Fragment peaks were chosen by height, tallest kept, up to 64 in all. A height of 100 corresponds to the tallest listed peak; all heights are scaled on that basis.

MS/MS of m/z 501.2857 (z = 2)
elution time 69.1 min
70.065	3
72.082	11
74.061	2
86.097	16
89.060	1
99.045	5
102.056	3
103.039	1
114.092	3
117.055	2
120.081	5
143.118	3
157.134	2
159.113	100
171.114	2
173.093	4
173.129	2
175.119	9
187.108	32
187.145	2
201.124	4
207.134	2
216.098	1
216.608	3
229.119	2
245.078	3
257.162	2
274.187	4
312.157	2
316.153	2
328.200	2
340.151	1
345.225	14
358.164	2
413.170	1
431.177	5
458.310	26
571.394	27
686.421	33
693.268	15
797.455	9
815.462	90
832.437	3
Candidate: SVEDILAVR - high
Chemical formula: C43H76N12O15
Calculated mass: 1000.5553 Da
Precursor error: +1.5 ppm
Intensity explained: 87%
Bond coverage: 7 of 8
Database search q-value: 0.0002
Annotated peaks:
70.065	3 <?>
72.082	11 <imm. V>
74.061	2 <?>
86.097	16 <imm. L/I>
89.060	1 <?>
99.045	5 <?>
102.056	3 <imm. E>
103.039	1 <?>
114.092	3 <?>
117.055	2 <?>
120.081	5 <?>
143.118	3 <int(AV-CO)>
157.134	2 <?>
159.113	100 <a2>
171.114	2 <int(AV)>
173.093	4 <?>
173.129	2 <?>
175.119	9 <y1>
187.108	32 <b2>
187.145	2 <?>
201.124	4 <int(VE-CO)>
207.134	2 <?>
216.098	1 <?>
216.608	3 <?>
229.119	2 <int(VE)>
245.078	3 <int(ED)>
257.162	2 <y2-NH3>
274.187	4 <y2>
312.157	2 <?>
316.153	2 <b3>
328.200	2 <y3-NH3>
340.151	1 <int(EDI-H2O)>
345.225	14 <y3>
358.164	2 <int(EDI)>
413.170	1 <b4-H2O>
431.177	5 <b4>
458.310	26 <y4>
571.394	27 <y5>
686.421	33 <y6>
693.268	15 <?>
797.455	9 <y7-H2O>
815.462	90 <y7>
832.437	3 <?>

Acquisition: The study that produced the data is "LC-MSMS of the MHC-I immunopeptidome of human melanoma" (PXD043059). Organism(s): Homo sapiens. Measurement was carried out with no protease digestion. Measurements were performed with orbitrap as the instrument.